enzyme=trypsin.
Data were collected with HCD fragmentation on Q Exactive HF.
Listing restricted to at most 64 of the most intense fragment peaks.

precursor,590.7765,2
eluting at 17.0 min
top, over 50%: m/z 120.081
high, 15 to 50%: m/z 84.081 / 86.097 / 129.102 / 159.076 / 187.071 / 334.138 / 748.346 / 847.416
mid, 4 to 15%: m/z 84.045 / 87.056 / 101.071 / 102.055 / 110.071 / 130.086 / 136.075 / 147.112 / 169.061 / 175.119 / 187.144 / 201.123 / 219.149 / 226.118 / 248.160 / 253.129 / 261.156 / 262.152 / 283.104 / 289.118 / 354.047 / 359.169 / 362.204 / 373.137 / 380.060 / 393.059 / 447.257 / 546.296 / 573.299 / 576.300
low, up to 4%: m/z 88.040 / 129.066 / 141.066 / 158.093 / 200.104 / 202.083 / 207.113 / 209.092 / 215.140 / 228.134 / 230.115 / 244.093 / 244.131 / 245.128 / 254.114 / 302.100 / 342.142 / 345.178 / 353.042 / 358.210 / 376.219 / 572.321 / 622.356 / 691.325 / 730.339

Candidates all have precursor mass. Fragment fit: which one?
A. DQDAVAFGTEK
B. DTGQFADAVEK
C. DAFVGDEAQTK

C: DAFVGDEAQTK.

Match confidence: firm, 99%
Annotation:
- 147.112: y1
- 248.160: y2
- 376.219: y3
- 447.257: y4
- 576.300: y5
- 691.325: y6
- 748.346: y7
- 847.416: y8
- 187.071: b2
- 334.138: b3
- 129.102: y1-H2O
- 130.086: y1-NH3
- 358.210: y3-H2O
- 730.339: y7-H2O
- 169.061: b2-H2O
- 88.040: a1
- 159.076: a2
- 200.104: AQ internal
- 230.115: QT internal
- 302.100: GDE internal
- 373.137: GDEA internal
- 84.045: immonium E-H2O
- 84.081: immonium K-NH3
- 101.071: immonium Q
- 102.055: immonium E
- 120.081: immonium F